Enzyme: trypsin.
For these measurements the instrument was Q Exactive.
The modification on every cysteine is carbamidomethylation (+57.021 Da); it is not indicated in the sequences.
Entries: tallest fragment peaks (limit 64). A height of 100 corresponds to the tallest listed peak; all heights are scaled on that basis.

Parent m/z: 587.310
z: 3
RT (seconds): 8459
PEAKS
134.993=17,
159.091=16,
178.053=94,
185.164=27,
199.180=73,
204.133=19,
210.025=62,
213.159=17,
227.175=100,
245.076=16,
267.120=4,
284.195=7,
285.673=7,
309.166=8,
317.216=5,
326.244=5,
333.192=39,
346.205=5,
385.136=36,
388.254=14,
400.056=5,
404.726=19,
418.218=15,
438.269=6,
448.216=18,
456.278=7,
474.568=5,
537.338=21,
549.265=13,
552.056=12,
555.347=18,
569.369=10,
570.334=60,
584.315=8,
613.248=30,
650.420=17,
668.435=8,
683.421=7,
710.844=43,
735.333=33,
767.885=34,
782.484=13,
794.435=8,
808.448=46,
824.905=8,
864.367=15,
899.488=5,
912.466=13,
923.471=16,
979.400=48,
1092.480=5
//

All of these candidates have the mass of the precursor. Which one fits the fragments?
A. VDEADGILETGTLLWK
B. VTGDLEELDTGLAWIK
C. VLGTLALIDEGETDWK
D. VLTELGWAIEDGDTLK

Answer: C
Count the b and y ions that match: 1 for A, 0 for B, 10 for C and 1 for D.

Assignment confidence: 0.99
Matched peaks: 333.192 -> y2 +WK; 448.216 -> y3 +D; 549.265 -> y4 +T; 735.333 -> y6 +GE; 864.367 -> y7 +E; 979.400 -> y8 +D; 1092.480 -> y9 +I; 213.159 -> b2 +VL; 555.347 -> b6; 668.435 -> b7 +L; 537.338 -> b6-H2O; 650.420 -> b7-H2O; 185.164 -> a2; 159.091 -> imm. W